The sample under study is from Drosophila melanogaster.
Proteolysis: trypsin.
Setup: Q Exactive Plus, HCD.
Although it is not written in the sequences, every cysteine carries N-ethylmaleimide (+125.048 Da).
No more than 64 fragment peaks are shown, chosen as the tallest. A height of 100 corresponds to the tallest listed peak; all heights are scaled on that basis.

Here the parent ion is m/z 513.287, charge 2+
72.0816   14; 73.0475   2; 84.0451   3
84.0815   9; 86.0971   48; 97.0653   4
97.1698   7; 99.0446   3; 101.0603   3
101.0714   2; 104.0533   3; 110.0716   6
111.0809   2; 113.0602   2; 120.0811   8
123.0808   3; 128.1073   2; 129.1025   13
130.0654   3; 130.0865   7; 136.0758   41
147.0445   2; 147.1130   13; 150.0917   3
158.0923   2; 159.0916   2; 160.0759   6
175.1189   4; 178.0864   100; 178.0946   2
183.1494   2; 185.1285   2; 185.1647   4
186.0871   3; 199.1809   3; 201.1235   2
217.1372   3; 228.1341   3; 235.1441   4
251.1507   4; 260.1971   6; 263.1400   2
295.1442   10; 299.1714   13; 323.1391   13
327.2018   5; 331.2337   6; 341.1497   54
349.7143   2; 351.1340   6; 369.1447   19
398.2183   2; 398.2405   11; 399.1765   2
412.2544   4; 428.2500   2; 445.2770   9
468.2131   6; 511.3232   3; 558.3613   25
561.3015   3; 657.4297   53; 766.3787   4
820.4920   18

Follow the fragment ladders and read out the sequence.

Precursor m/z 513.287, charge 2+, neutral mass 1024.559 Da.

From a start of water plus a proton (19.018), the y ions read from the C-terminal end:
y1 147.1130: +128.0952 = K
y2 260.1971: +113.0841 = L/I
y3 331.2337: +71.0366 = A
y4 445.2770: +114.0433 = N
y5 558.3613: +113.0843 = L/I
y6 657.4297: +99.0684 = V
y7 820.4920: +163.0623 = Y
The gap from the last y ion to the whole peptide (MH+) is 205.07, which corresponds to Y with the terminal +42.01

b ladder from the N-terminus, baseline proton = 1.007:
b? 369.1447: +368.1374 = an unread stretch
b? 468.2131: +99.0684 = V
b? 766.3787: +298.1656 = an unread stretch
Gap between the last b ion and the whole peptide (MH+, less water): 241.18 = maybe K + L/I; order not shown

(+42.01)-YYVLNALK, calculated mass 1024.559 Da, is the peptide that was matched. Telling L from I takes more than these masses.

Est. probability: 85%
Explained peaks: 72.0816 (V immonium); 84.0815 (K-17 immonium); 86.0971 (L/I immonium); 129.1025 (y1-18); 130.0865 (y1-17); 136.0758 (Y immonium); 147.1130 (y1); 158.0923 (internal NA-28); 178.0864 (a1); 185.1285 (internal AL); 186.0871 (internal NA); 228.1341 (internal LN); 235.1441 (internal YV-28); 260.1971 (y2); 263.1400 (internal YV); 299.1714 (internal LNA); 327.2018 (internal VLN); 331.2337 (y3); 341.1497 (a2); 351.1340 (b2-18); 369.1447 (b2); 398.2405 (internal VLNA); 412.2544 (internal LNAL); 428.2500 (y4-17); 445.2770 (y4); 468.2131 (b3); 558.3613 (y5); 657.4297 (y6); 766.3787 (b6); 820.4920 (y7)